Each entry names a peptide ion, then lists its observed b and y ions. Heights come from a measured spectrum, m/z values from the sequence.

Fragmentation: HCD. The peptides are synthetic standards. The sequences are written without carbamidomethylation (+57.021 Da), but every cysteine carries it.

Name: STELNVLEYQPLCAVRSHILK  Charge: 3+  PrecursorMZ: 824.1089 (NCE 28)
147.113 70 y1
189.087 100 b2
260.197 90 y2
318.130 250 b3
373.281 20 y3
431.214 70 b4
545.257 60 b5
644.325 110 b6
647.377 280 y11 2+
711.406 100 y12 2+
753.473 40 y6
792.938 300 y13 2+
857.459 430 y14 2+
914.001 999 y15 2+
923.578 40 y8
963.535 240 y16 2+
1020.557 480 y17 2+
1077.099 110 y18 2+
1083.609 70 y9
1141.620 80 y19 2+
1293.746 410 y11

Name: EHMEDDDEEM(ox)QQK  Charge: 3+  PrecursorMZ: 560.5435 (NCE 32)
147.113 509 y1
267.109 819 b2
275.171 240 y2
275.636 60 y4 2+
321.613 40 b5 2+
340.158 80 y5 2+
379.127 70 b6 2+
398.149 589 b3
403.230 240 y3
404.679 10 y6 2+
436.640 50 b7 2+
462.192 30 y7 2+
501.161 40 b8 2+
527.192 370 b4
550.265 939 y4
565.683 40 b9 2+
639.200 10 b10 2+
642.219 450 b5
679.308 999 y5
703.230 30 b11 2+
757.246 629 b6
808.351 270 y6
872.273 929 b7
923.378 80 y7
1001.315 410 b8
1038.404 10 y8
1130.358 150 b9
1277.393 30 b10

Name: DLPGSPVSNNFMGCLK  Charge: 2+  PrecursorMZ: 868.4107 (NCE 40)
147.113 506 y1
229.118 285 b2
260.197 389 y2
383.193 52 b4
420.228 402 y3
470.225 26 b5
477.249 999 y4
567.277 39 b6
608.289 700 y5
633.802 91 y11 2+
754.355 65 y14 2+
755.358 467 y6
869.401 260 y7
983.444 182 y8
1070.476 700 y9
1169.544 156 y10
1266.597 221 y11
1353.629 39 y12

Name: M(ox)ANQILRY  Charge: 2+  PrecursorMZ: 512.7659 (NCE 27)
182.081 999 y1
219.080 380 b2
333.123 90 b3
338.182 340 y2
422.229 190 b7 2+
451.266 390 y3
461.181 120 b4
564.350 380 y4
574.265 90 b5
692.409 350 y5
806.452 679 y6
877.489 190 y7

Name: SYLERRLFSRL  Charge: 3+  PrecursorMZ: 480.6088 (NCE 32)
132.102 944 y1
251.103 999 b2
364.187 222 b3
375.235 278 y3
396.248 278 y6 2+
403.219 388 b6 2+
474.299 888 y7 2+
493.229 111 b4
522.303 777 y4
538.820 166 y8 2+
576.812 222 b9 2+
595.362 278 y9 2+
635.388 500 y5

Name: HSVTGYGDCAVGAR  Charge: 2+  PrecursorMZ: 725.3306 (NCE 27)
175.119 90 y1
225.098 999 b2
246.156 20 y2
303.178 120 y3
324.167 380 b3
402.246 30 y4
425.214 170 b4
473.283 20 y5
482.236 120 b5
484.716 10 y9 2+
563.751 60 y11 2+
613.285 10 y12 2+
633.314 290 y6
645.299 140 b6
656.801 30 y13 2+
702.321 30 b7
748.341 60 y7
805.362 330 y8
817.348 110 b8
968.425 160 y9
1025.447 410 y10
1048.415 20 b10
1126.495 679 y11
1147.484 60 b11
1225.563 599 y12
1275.542 20 b13
1312.595 440 y13

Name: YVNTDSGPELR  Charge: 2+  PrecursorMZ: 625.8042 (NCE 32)
175.119 60 y1
263.139 220 b2
288.203 120 y2
377.182 60 b3
514.298 90 y4
571.320 170 y5
658.352 509 y6
773.379 350 y7
874.427 310 y8
988.469 999 y9
1087.538 80 y10

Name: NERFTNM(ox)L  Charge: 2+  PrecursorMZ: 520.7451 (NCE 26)
132.102 100 y1
244.093 90 b2
279.137 320 y2
381.680 310 b6 2+
393.180 120 y3
400.194 170 b3
455.198 999 b7 2+
494.228 50 y4
547.262 130 b4
641.296 40 y5
648.310 310 b5
762.353 949 b6
797.397 220 y6
909.388 360 b7
926.440 40 y7

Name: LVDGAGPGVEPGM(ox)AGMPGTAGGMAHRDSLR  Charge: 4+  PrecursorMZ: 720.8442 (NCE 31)
175.119 50 y1
213.160 30 b2
328.187 10 b3
375.235 70 y3
456.245 20 b5
475.905 130 y14 3+
490.262 20 y4
513.267 20 b6
550.275 50 y10 2+
585.793 40 y11 2+
636.317 60 y12 2+
662.642 170 y20 3+
664.828 110 y13 2+
667.341 40 b8
713.354 999 y14 2+
766.409 70 b9
778.875 80 y15 2+
790.037 20 y24 3+
807.385 250 y16 2+
842.904 170 y17 2+
895.452 110 b10
916.422 20 y18 2+
944.932 40 y19 2+
993.459 120 y20 2+
1049.526 40 b12
1057.980 20 y21 2+
1324.620 10 b15

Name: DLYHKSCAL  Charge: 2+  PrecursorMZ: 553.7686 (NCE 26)
132.102 77 y1
203.139 115 y2
229.118 346 b2
358.181 230 y6 2+
363.170 38 y3
392.182 77 b3
439.713 999 y7 2+
452.703 154 b7 2+
488.221 577 b8 2+
496.255 230 y8 2+
529.241 115 b4
578.297 346 y5
657.336 77 b5
715.356 692 y6
744.367 38 b6
878.419 423 y7
904.398 77 b7
975.435 77 b8

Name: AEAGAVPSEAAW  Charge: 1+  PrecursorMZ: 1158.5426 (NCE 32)
201.087 180 b2
205.097 90 y1
272.124 220 b3
276.134 110 y2
329.146 250 b4
400.183 569 b5
499.251 220 b6
660.299 999 y6
683.336 40 b8
759.367 90 y7
883.416 30 b10